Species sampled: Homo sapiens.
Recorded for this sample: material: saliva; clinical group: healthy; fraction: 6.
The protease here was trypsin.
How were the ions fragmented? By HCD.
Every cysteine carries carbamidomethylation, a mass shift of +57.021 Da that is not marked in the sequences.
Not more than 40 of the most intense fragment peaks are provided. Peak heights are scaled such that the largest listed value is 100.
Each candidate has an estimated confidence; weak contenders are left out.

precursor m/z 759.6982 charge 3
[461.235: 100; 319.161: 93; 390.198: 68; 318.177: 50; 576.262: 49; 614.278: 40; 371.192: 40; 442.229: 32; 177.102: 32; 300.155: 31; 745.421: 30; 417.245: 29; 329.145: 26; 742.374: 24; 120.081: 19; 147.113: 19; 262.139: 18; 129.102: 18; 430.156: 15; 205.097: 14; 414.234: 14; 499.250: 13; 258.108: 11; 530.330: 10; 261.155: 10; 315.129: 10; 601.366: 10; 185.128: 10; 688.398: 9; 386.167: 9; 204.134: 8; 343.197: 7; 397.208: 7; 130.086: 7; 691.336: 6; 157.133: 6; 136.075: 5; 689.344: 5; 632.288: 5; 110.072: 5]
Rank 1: [Acetyl]-QQCVRGGPRGFSCGSAIVGGGK
Assignment confidence: 90%
Alternative assignments: none close
Elemental formula: C93H153N33O30S2; Calculated mass: 2276.0903 Da; Organism: Homo sapiens; Measured neutral mass: 2276.073 Da; Order not shown by the fragments: Q1-C13
Labelled peaks:
[461.235: 100 n/a; 319.161: 93 n/a; 390.198: 68 n/a; 318.177: 50 y4; 576.262: 49 n/a; 614.278: 40 n/a; 371.192: 40 n/a; 442.229: 32 n/a; 177.102: 32 n/a; 300.155: 31 n/a; 745.421: 30 y9; 417.245: 29 y5; 329.145: 26 n/a; 742.374: 24 n/a; 120.081: 19 imm. F; 147.113: 19 y1; 262.139: 18 n/a; 129.102: 18 y1-18; 430.156: 15 n/a; 205.097: 14 n/a; 414.234: 14 n/a; 499.250: 13 n/a; 258.108: 11 n/a; 530.330: 10 y6; 261.155: 10 y3; 315.129: 10 n/a; 601.366: 10 y7; 185.128: 10 n/a; 688.398: 9 y8; 386.167: 9 n/a; 204.134: 8 y2; 343.197: 7 n/a; 397.208: 7 n/a; 130.086: 7 y1-17; 691.336: 6 n/a; 157.133: 6 n/a; 136.075: 5 n/a; 689.344: 5 n/a; 632.288: 5 n/a; 110.072: 5 n/a]